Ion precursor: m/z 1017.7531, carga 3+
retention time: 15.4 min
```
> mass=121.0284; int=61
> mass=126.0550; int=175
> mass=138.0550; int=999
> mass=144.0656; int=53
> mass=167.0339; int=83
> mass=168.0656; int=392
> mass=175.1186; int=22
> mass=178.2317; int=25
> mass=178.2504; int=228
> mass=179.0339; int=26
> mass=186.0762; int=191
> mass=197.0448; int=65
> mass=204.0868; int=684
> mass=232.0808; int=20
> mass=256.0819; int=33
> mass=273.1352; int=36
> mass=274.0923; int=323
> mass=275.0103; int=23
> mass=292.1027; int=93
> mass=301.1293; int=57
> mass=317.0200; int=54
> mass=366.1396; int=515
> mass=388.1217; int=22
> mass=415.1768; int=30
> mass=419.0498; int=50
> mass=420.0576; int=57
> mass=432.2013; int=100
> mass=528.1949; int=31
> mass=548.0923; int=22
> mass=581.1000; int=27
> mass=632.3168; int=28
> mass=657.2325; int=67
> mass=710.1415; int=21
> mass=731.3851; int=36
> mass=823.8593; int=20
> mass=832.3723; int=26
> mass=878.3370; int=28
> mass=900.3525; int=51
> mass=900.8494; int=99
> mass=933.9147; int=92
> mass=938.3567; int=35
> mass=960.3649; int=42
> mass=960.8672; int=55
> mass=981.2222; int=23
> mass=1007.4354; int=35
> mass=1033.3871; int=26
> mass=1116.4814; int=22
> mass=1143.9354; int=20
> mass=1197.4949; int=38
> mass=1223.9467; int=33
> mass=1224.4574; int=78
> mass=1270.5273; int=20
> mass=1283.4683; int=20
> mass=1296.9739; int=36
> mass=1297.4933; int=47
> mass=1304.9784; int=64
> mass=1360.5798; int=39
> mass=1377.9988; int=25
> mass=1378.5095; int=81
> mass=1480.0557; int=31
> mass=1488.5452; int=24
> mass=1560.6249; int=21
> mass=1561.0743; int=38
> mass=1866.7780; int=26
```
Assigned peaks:
- y1, 175.1186
- y3, 432.2013
- y5, 632.3168
- y6, 731.3851
- b2, 301.1293
- y3-NH3, 415.1768
- a2, 273.1352
- HexNAc fragment, 138.0550
- HexNAc fragment, 144.0656
- HexNAc-2H2O, 168.0656
- HexNAc-H2O, 186.0762
- HexNAc, 204.0868
- NeuAc-H2O, 274.0923
- NeuAc, 292.1027
- HexHexNAc, 366.1396
- Hex2HexNAc, 528.1949
- HexHexNAcNeuAc, 657.2325
- Y0++, 832.3723
- Y1++, 933.9147
ID: HYTN(HexNAc3Hex3NeuAc1)SSQDVTVPC(cam)R with an M+1 precursor
Match confidence: 90%
Modified residues: an N-glycan of composition HexNAc3Hex3NeuAc1 on N4 and carbamidomethylation on C13 | Elemental formula: C121H192N26O63S | Monoisotopic mass: 3049.2340 Da | Cleavages seen: 5 of 13 | Precursor neutral mass: 3050.237 Da (M+1 peak)

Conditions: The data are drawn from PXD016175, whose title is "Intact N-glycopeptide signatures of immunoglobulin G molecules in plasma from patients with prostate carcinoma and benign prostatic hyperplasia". The sample analysed here came from Homo sapiens. Cleaved with trypsin. The peptide ions were fragmented by HCD; the mass spectrometer was Orbitrap Fusion Lumos.